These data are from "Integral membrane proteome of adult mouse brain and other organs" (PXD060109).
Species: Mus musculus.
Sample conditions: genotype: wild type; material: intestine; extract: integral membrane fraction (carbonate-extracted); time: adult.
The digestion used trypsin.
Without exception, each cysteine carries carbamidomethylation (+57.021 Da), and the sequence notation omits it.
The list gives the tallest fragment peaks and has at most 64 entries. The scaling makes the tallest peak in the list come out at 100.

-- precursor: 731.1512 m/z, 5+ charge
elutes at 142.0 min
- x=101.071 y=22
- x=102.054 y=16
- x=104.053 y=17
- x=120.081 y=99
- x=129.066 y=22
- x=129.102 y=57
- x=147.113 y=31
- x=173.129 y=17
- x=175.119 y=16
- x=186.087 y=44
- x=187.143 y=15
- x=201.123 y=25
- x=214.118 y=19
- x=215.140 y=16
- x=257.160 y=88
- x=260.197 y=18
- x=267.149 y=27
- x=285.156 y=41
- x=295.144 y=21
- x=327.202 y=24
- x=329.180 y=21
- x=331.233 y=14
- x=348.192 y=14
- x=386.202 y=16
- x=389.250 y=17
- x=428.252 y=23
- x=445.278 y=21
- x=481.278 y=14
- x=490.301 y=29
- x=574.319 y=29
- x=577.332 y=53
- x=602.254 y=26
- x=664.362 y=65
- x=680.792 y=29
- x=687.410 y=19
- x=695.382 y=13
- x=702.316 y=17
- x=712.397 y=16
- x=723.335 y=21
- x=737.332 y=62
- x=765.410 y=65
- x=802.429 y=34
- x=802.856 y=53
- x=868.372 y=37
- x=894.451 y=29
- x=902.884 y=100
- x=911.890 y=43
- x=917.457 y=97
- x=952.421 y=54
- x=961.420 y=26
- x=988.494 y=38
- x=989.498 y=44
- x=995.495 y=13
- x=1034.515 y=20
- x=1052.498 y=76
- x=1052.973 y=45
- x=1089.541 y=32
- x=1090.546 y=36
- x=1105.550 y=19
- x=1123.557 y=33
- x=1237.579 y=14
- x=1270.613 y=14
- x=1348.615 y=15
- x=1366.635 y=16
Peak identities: {"y1 +R": 175.12, "y3 +TL": 389.25, "y4 +T": 490.30, "y5 +S": 577.33, "y6 +S": 664.36, "y7 +T": 765.41, "y8 +E": 894.45, "y9 +T": 995.50, "y11 +AG": 1123.56, "y12 +F": 1270.61, "b11 2+": 680.79, "b12 2+ +L": 737.33, "b13 2+ +M": 802.86, "b14 2+ +M": 868.37, "b15 2+ +S": 911.89, "b16 2+ +V": 961.42, "y10-H2O": 1034.52, "y11-H2O": 1105.55, "b15-H2O 2+": 902.88, "b16-H2O 2+": 952.42, "b18-NH3 2+": 1052.97, "internal LS-CO": 173.13, "internal TL-CO": 187.14, "internal LS": 201.12, "internal TL": 215.14, "internal FF-CO": 267.15, "internal FF": 295.14, "internal SLF": 348.19, "Imm-Q": 101.07, "Imm-E": 102.05, "Imm-M": 104.05, "Imm-F": 120.08}
ID: SNQHTEFHHQNLMMSVLSLFFAGTETSSTTLR
How sure: firm, 99%
Chemical formula: C158H243N45O51S2; Error: -1.4 ppm; Share of listed intensity explained: 53%; Bonds covered: 16 of 31; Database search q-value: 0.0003; Protein: Cytochrome P450 (Cyp2b10, G3X8Q9); Species: Mus musculus; Order not shown by the fragments: S1-N11, L17-F20, A22-G23, T30-L31
Probably mixed in: GAGVTLNVLEM(+15.99)TADDLENALK (3+, m/z 730.70): b2 129.07, y1 147.11, b3 186.09, y2 260.20, b4 285.16, y3 331.23, b5 386.20, y4 445.28, y5 574.32, b8 712.40, y7 802.43, y8 917.46, y9 988.49, y10 1089.54